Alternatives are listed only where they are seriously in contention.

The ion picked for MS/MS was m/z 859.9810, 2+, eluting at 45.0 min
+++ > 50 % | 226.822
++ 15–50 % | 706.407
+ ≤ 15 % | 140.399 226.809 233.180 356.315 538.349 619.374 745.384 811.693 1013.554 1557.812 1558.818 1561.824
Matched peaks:
m/z 538.349: y2
m/z 619.374: b3
m/z 706.407: b4
m/z 1013.554: y7
Match: (tmtpro)-SVQSPSGYASK(tmtpro)
P(correct): 90%
Theoretical neutral mass: 1717.9496 Da; Precursor error: -1.2 ppm; Matched intensity: 20%; Backbone bonds with an ion: 3 of 10; Measured neutral mass: 1717.947 Da; Order not fixed by the main ion series: S1-Q3, P5-A9, S10-K11

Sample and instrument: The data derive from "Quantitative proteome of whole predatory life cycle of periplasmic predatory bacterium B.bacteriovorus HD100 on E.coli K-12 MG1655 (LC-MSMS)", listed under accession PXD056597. Organism: Bdellovibrio bacteriovorus HD100. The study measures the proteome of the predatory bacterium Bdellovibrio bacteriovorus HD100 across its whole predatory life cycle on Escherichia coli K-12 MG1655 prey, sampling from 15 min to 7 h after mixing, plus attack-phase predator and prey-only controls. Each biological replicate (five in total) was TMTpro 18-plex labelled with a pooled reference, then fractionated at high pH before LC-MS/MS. Sample details: strain: HD100 and K-12 MG1655; material: cell pellet; genotype: wild type; medium: Ca/HEPES buffer. The digesting enzyme was trypsin. MS instrument: Orbitrap Fusion Lumos.